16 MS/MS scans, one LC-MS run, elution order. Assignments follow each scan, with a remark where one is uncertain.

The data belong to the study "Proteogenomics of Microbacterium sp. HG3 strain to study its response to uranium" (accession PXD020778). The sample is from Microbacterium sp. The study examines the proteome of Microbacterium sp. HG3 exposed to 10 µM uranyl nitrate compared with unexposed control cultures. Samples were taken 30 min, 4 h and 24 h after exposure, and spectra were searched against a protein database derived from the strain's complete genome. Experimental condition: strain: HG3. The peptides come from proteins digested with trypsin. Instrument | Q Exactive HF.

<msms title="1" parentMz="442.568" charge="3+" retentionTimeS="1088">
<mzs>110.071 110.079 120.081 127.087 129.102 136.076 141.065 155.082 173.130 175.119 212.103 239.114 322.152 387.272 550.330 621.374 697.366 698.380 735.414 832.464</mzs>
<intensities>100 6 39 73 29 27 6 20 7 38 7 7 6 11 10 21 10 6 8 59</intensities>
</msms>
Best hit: GPTTHPNAYLVR - 0.90
Fragment ions: imm. H 110.071 | a2 127.087 | imm. Y 136.076 | b2 155.082 | y1 175.119 | PN internal 212.103 | TH internal 239.114 | y3 387.272 | y4 550.330 | y5 621.374 | y6 735.414 | y7 832.464

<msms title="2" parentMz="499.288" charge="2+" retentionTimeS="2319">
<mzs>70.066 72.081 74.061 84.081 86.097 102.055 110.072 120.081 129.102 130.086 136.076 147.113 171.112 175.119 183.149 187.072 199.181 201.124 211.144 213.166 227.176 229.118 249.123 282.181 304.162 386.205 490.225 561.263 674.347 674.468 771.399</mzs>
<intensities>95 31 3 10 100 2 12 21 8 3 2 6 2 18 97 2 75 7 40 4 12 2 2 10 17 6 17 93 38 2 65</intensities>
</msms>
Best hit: LIPLAGEER - 0.99
Fragment ions: imm. P 70.066 | imm. L/I 86.097 | imm. E 102.055 | y1 175.119 | IP-CO internal 183.149 | GE internal 187.072 | a2 199.181 | IP internal 211.144 | b2 227.176 | PLA internal 282.181 | y2 304.162 | y7++ 386.205 | y4 490.225 | y5 561.263 | y6 674.347 | y7 771.399

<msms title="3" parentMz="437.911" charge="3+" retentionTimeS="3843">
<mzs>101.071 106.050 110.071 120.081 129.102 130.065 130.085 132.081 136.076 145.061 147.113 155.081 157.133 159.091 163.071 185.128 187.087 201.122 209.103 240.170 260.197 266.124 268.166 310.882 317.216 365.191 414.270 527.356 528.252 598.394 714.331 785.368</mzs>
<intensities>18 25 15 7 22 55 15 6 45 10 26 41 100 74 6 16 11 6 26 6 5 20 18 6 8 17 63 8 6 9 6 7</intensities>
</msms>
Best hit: AHGVYWALPGLK - 0.99
Fragment ions: imm. H 110.071 | y1-H2O 129.102 | y1-NH3 130.085 | imm. Y 136.076 | y1 147.113 | PG internal 155.081 | AL-CO internal 157.133 | imm. W 159.091 | AL internal 185.128 | b2 209.103 | y2 260.197 | b3 266.124 | LPG internal 268.166 | y3 317.216 | b4 365.191 | y4 414.270 | y5 527.356 | b5 528.252 | y6 598.394 | b6 714.331 | b7 785.368

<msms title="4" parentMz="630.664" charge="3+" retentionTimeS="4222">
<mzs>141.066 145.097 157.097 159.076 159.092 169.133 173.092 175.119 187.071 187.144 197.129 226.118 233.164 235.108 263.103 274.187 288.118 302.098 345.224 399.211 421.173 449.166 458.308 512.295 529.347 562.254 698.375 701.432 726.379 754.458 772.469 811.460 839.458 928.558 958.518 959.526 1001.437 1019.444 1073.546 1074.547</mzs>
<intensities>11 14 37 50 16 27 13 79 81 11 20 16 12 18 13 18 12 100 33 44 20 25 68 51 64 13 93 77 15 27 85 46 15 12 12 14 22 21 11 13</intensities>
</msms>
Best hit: GVGETLSC[+57.0215]GTGVAATALAVR - 0.99
Fragment ions: GT-H2O internal 141.066 | AT-CO internal 145.097 | b2 157.097 | GT internal 159.076 | AT internal 173.092 | y1 175.119 | y2 274.187 | GET internal 288.118 | y3 345.224 | y4 458.308 | y5 529.347 | y7 701.432 | y8-H2O 754.458 | y8 772.469 | y10 928.558 | b11-H2O 1001.437 | b11 1019.444
Probably co-isolated: DADFLWISHR [z=2] - b2 187.071 | b3 302.098 | y3 399.211 | b4 449.166 | y4 512.295 | b5 562.254 | y5 698.375 | y6 811.460 | y8 1073.546

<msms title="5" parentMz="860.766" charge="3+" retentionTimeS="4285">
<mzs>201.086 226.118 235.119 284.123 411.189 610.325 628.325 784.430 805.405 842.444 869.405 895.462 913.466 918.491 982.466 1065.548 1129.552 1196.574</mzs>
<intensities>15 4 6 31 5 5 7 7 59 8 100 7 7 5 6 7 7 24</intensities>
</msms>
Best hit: EALDKAGVEPADIAAFIPHQANM[+15.9949]R - 0.90
Fragment ions: b2 201.086 | PH internal 235.119 | PAD internal 284.123 | b4-H2O 411.189 | b6-H2O 610.325 | b6 628.325 | b8 784.430 | y7-CH4SO 805.405 | y7 869.405 | b9-H2O 895.462 | b9 913.466 | y8-CH4SO 918.491 | y9-CH4SO 1065.548 | y9 1129.552 | b12 1196.574

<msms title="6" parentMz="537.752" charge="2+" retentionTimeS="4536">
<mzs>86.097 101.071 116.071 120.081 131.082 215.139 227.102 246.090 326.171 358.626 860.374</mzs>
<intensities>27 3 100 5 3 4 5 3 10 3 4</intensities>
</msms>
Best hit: SAMNMPEVVP - 0.60
Fragment ions: y1 116.071 | a2 131.082 | y2 215.139 | PE internal 227.102 | MN internal 246.090 | PEV internal 326.171 | b8 860.374

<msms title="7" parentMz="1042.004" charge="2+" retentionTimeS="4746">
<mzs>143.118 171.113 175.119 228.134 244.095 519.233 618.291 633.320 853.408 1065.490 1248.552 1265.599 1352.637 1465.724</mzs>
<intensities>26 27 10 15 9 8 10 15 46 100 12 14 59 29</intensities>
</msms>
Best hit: AVGADGFISSLPDGYGTDVNK - 0.90
Fragment ions: a2 143.118 | b2 171.113 | b3 228.134 | GAD internal 244.095 | b7 618.291 | y6 633.320 | y8 853.408 | y10 1065.490 | y12 1265.599 | y13 1352.637 | y14 1465.724

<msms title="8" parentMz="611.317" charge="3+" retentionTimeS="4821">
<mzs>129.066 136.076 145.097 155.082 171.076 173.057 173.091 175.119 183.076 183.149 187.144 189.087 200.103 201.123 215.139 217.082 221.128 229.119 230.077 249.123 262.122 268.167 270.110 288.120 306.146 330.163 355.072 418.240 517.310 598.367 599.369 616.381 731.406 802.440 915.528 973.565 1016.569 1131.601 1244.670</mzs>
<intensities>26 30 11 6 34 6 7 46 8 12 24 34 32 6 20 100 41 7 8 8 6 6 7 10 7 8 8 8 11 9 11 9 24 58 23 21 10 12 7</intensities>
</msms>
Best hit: TDAQATLDTIADVVKDR - 0.99
Fragment ions: AT-CO internal 145.097 | AT-H2O internal 155.082 | AT internal 173.091 | y1 175.119 | TL-CO internal 187.144 | a2 189.087 | AQ internal 200.103 | LD-CO internal 201.123 | TL internal 215.139 | b2 217.082 | LD internal 229.119 | b3-H2O 270.110 | b3 288.120 | y3 418.240 | y4 517.310 | y5-H2O 598.367 | y5 616.381 | y6 731.406 | y7 802.440 | y8 915.528 | y9 1016.569 | y10 1131.601 | y11 1244.670

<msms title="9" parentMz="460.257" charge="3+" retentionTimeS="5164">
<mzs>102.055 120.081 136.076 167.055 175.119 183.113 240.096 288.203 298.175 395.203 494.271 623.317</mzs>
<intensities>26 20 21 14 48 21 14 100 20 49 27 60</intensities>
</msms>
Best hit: TTILEVVEVGYR - 0.90
Fragment ions: imm. E 102.055 | imm. Y 136.076 | y1 175.119 | b3-H2O 298.175 | y3 395.203 | y4 494.271 | y5 623.317

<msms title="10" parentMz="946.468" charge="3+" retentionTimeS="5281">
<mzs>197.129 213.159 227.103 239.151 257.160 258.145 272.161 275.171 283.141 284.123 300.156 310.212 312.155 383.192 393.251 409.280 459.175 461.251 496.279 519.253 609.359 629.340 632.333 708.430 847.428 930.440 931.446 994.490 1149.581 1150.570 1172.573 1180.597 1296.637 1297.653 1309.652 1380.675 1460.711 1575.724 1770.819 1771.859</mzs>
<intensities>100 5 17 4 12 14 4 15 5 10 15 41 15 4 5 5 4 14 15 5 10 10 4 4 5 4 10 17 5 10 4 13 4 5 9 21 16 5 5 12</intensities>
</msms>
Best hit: LGEPVIVDDEPVDYFSYRNPAWQK - 0.90
Fragment ions: y2-H2O 257.160 | y2-NH3 258.145 | a3 272.161 | y2 275.171 | NPA internal 283.141 | GEP internal 284.123 | b3 300.156 | PVI internal 310.212 | PVD internal 312.155 | GEPV internal 383.192 | PVIV internal 409.280 | VDDE internal 459.175 | y3 461.251 | b5 496.279 | b6 609.359 | y5 629.340 | b7 708.430 | y9 1149.581

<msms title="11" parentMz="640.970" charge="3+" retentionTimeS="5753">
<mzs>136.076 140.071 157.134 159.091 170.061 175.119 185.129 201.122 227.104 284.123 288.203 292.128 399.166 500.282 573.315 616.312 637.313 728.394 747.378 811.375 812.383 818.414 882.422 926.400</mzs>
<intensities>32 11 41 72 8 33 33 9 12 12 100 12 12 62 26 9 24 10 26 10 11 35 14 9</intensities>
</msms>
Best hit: ETWFYQAIASSPAM[+15.9949]FR - 0.90
Fragment ions: imm. Y 136.076 | imm. W 159.091 | y1 175.119 | b3-H2O 399.166 | y5-CH4SO 573.315 | y5 637.313 | y7-CH4SO 747.378 | y7 811.375 | y8-CH4SO 818.414 | y8 882.422 | b7 926.400

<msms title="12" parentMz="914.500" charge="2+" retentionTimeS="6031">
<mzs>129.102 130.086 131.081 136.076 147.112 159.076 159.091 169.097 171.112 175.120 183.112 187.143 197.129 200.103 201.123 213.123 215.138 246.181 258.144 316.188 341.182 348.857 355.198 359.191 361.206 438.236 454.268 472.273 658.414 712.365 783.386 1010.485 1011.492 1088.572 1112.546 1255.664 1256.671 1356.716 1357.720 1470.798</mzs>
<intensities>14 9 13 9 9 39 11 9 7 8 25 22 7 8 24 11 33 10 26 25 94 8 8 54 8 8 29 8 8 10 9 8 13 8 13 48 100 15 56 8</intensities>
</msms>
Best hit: SAVTITPAQWDALLDVK - 0.99
Fragment ions: y1-H2O 129.102 | y1-NH3 130.086 | a2 131.081 | y1 147.112 | b2 159.076 | imm. W 159.091 | PA internal 169.097 | AV internal 171.112 | VT-H2O internal 183.112 | TI-CO internal 187.143 | TI-H2O internal 197.129 | AQ internal 200.103 | VT internal 201.123 | TI internal 215.138 | y2 246.181 | b3 258.144 | TIT internal 316.188 | b4-H2O 341.182 | b4 359.191 | y3 361.206 | b5-H2O 454.268 | b5 472.273 | y6 658.414 | y11 1255.664 | y12 1356.716

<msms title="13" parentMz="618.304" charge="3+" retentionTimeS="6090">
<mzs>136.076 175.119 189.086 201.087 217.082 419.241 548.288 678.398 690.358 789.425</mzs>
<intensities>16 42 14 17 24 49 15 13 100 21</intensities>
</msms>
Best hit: SEIEEYAELVAAEPFR - 0.90
Fragment ions: imm. Y 136.076 | y1 175.119 | a2 189.086 | AE internal 201.087 | b2 217.082 | y3 419.241 | y4 548.288 | y6 690.358 | y7 789.425

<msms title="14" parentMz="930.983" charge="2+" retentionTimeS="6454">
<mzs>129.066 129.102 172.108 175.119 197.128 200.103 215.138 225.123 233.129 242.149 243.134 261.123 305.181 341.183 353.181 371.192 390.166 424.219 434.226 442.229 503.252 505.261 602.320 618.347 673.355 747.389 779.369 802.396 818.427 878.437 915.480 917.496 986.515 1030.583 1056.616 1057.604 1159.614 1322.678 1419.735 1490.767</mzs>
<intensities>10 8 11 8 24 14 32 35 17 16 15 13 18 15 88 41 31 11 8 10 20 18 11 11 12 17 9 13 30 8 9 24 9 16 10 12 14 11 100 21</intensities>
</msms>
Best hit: ELQAPYELVAEIAETGK - 0.99
Fragment ions: y1-H2O 129.102 | QA-CO internal 172.108 | QA internal 200.103 | a2 215.138 | b2-H2O 225.123 | PY-CO internal 233.129 | LQ internal 242.149 | b2 243.134 | PY internal 261.123 | y3 305.181 | b3-H2O 353.181 | b3 371.192 | PYE internal 390.166 | b4-H2O 424.219 | y4 434.226 | b4 442.229 | PYEL internal 503.252 | y5 505.261 | PYELV internal 602.320 | y6 618.347 | PYELVA internal 673.355 | y7 747.389 | y8 818.427 | y9 917.496 | y10 1030.583 | y11 1159.614 | y12 1322.678 | y13 1419.735 | y14 1490.767

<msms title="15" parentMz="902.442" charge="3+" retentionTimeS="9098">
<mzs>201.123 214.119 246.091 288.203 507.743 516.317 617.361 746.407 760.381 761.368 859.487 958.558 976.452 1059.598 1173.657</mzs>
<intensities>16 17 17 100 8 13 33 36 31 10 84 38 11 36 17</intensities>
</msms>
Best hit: VNSGYDYDTFAADLNTVLETLDLR - 0.90
Fragment ions: TV internal 201.123 | b2 214.119 | y2 288.203 | y4 516.317 | y5 617.361 | y6 746.407 | y7 859.487 | y8 958.558 | y9 1059.598 | y10 1173.657

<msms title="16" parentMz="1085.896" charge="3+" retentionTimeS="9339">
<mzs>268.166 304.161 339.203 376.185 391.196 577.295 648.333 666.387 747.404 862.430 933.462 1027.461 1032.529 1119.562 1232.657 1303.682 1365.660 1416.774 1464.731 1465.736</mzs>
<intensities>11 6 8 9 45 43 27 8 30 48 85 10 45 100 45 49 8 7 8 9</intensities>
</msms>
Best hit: IESNGNFHGAPVAAVLDFLAISVADVASVSER - 0.90
Fragment ions: APV internal 268.166 | y2 304.161 | APVA internal 339.203 | LDF internal 376.185 | y3 391.196 | y5 577.295 | y6 648.333 | y7 747.404 | y8 862.430 | y9 933.462 | b10 1027.461 | y10 1032.529 | y11 1119.562 | y12 1232.657 | y13 1303.682 | b14 1365.660 | y14 1416.774 | b15 1464.731 | b15 iso1 1465.736